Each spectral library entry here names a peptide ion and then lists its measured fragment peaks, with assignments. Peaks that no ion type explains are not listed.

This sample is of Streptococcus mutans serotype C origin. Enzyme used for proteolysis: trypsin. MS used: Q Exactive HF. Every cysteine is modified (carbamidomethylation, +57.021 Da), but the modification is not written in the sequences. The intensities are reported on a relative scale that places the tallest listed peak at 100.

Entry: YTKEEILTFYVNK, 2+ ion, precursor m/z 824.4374
129.102|100 "y1-18"
136.076|34 "immonium Y"
147.113|7 "y1"
237.124|7 "a2"
244.129|15 "y2-17"
261.156|43 "y2"
360.227|7 "y3"
412.183|16 "internal-TFY"
504.240|5 "b4-18"
522.257|19 "b4"
523.286|17 "y4"
651.300|8 "b5"
670.353|9 "y5"
692.377|6 "y11(2+)"
764.380|6 "b6"
771.393|22 "y6"
884.487|25 "y7"
997.582|14 "y8"
1108.571|7 "b9-17"
1126.598|20 "y9"
1255.647|24 "y10"
Assignment confidence: confident

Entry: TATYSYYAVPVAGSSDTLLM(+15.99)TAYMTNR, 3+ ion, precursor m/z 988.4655
256.129|18 "b3-18"
268.165|24 "internal-AVP"
274.140|17 "b3"
289.161|18 "y2"
325.188|19 "internal-PVAG"
373.181|7 "y3-17"
390.211|47 "y3"
396.154|12 "internal-YSY-18"
412.220|14 "internal-PVAGS"
414.167|16 "internal-YSY"
419.194|7 "b4-18"
467.194|8 "internal-TAYM"
485.201|14 "internal-SYYA"
521.250|61 "y4"
669.288|17 "b6-18"
684.312|100 "y5"
738.335|14 "y6-17"
755.349|52 "y6"
832.349|18 "b7-18"
856.396|83 "y7"
903.381|28 "b8-18"
921.400|17 "b8"
939.433|65 "y8-64"
985.429|15 "y8-18"
1002.462|24 "b9-18"
1003.431|74 "y8"
1020.464|15 "b9"
1052.517|56 "y9-64"
1116.519|56 "y9"
1165.599|22 "y10-64"
1229.592|19 "y10"
1266.640|16 "y11-64"
1330.640|15 "y11"
1445.667|16 "y12"
1532.690|14 "y13"
1676.735|21 "y15"
1683.788|19 "y16-64"
1747.780|20 "y16"
1943.904|13 "y18"
Assignment confidence: confident

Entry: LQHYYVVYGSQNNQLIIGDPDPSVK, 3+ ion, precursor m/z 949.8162
379.207|14 "b3"
412.256|6 "y4-18"
430.265|100 "y4"
542.272|13 "b4"
642.345|80 "y6"
705.333|17 "b5"
757.365|6 "y7"
804.403|28 "b6"
814.392|40 "y8"
847.897|5 "b14(2+)"
903.471|32 "b7"
927.479|43 "y9"
1040.558|32 "y10"
1066.536|17 "b8"
1123.544|7 "b9"
1153.653|15 "y11"
Assignment confidence: confident